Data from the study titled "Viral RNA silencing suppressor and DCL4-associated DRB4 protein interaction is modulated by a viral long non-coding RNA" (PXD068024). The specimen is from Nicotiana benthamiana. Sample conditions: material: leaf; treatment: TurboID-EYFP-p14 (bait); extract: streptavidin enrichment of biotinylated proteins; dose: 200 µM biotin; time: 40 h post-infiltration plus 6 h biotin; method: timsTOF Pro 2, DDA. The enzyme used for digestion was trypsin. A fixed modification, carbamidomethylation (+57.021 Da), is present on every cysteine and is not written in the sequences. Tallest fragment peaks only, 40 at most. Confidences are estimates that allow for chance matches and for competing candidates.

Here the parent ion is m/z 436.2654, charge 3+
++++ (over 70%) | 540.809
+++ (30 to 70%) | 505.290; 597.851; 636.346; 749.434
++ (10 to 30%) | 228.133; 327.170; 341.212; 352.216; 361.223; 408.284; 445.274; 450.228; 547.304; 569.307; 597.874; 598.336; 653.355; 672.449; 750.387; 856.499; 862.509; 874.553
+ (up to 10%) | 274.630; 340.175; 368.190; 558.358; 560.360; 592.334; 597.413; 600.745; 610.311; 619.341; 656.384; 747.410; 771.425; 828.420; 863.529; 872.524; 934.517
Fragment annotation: 228.133: internal-LN, 445.274: y4, 505.290: y10 2+, 540.809: y11 2+, 558.358: y5, 636.346: b7, 749.434: b8, 862.509: b9, 872.524: y9
Top hit: LIAHGGSLLNLAK
Match probability: 0.99
Molecular formula: C59H103N17O16
Calculated mass: 1305.7769 Da
Mass error: -1.9 ppm
Intensity explained: 49%
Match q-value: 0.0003
Precursor neutral mass: 1305.774 Da
Order not shown by the fragments: G5-S7, N10-K13